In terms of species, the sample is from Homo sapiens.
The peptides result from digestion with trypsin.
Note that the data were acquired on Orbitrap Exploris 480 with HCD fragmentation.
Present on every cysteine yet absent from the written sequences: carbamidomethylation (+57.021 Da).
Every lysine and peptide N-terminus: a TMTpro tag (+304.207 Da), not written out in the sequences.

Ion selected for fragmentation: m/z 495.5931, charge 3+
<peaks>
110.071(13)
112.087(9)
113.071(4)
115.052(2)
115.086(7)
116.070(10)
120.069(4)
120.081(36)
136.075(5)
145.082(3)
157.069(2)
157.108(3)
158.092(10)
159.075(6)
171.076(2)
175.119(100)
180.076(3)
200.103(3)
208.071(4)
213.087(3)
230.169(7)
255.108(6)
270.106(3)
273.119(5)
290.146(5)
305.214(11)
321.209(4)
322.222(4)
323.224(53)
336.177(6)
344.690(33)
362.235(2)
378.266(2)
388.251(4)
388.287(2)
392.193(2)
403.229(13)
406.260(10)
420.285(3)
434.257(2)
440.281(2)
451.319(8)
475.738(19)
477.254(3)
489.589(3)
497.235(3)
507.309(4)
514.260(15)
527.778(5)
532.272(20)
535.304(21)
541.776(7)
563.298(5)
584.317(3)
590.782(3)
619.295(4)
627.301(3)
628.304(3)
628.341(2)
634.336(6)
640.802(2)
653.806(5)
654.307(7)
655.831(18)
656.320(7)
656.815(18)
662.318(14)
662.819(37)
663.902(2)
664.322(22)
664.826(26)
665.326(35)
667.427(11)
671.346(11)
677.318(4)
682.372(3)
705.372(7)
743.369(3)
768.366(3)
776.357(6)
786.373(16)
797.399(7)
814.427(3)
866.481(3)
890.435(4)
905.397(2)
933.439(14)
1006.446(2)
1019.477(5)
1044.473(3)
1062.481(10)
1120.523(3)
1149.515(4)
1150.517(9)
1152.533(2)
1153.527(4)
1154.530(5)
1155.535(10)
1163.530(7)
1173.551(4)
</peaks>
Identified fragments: 175.119 = y1; 290.146 = y2; 403.229 = y3; 532.272 = y4; 344.690 = y5^2+; 475.738 = y7^2+; 406.260 = b1; 535.304 = b2; 682.372 = b3; 797.399 = b4; 477.254 = b5^2+; 541.776 = b6^2+; 655.831 = b8^2+; 157.108 = y1-18; 158.092 = y1-17; 273.119 = y2-17; 514.260 = y4-18; 671.346 = y5-17; 336.177 = y5-17^2+; 786.373 = y6-17; 933.439 = y7-17; 1062.481 = y8-17; 378.266 = a1; 507.309 = a2; 489.589 = precursor-18^3+; 112.087 = immonium R-17; 120.081 = immonium F; 305.214 = tag ion
What it could be:
* TEFDREIDR	very high
Molecular formula: C57[13C]7H102N16[15N]2O22 | Intensity explained: 46% | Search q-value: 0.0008 | Measured neutral mass: 1483.757 Da | Order not shown by the fragments: none